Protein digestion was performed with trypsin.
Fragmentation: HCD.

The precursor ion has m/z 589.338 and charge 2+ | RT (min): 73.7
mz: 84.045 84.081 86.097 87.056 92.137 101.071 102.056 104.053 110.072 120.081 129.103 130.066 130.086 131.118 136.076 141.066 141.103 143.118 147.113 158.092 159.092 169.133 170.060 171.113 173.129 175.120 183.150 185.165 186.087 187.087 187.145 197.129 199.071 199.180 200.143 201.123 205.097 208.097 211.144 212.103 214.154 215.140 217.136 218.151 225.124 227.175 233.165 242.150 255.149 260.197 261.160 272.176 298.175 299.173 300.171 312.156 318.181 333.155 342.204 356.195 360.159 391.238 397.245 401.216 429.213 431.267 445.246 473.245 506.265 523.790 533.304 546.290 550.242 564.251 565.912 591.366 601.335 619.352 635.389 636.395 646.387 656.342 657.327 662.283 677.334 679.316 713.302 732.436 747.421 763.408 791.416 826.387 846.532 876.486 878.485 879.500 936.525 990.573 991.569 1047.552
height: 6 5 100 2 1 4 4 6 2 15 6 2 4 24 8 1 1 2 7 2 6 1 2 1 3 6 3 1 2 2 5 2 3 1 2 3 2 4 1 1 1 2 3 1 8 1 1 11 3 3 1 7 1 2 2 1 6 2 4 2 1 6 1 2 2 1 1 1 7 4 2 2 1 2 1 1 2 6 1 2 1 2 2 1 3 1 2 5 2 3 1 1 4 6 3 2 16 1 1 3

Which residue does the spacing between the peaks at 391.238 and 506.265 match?
The gap is 115.027, which matches aspartate (D), residue mass 115.027.

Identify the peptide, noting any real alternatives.
LQGFLLDMLK [firm]

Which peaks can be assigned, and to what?
imm. Q-NH3 (84.045), imm. K-NH3 (84.081), imm. L/I (86.097), imm. Q (101.071), imm. M (104.053), imm. F (120.081), y1-H2O (129.103), y1-NH3 (130.086), y1 (147.113), int QG-CO (158.092), int QG (186.087), int LL-CO (199.180), int GF (205.097), a2 (214.154), b2-NH3 (225.124), int LL (227.175), int FL-CO (233.165), b2 (242.150), y2 (260.197), int FL (261.160), b3 (299.173), int GFL (318.181), int QGF (333.155), int LLD (342.204), int LDM (360.159), y3 (391.238), b4-NH3 (429.213), int GFLL (431.267), int LLDM (473.245), y4 (506.265), y9-H2O(2+) (523.790), y5-H2O (601.335), y5 (619.352), y6 (732.436), y7 (879.500), y8 (936.525), y9-NH3 (1047.552)

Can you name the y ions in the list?
y1, y2, y3, y4, y5, y6, y7 and y8.

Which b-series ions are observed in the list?
b2 and b3.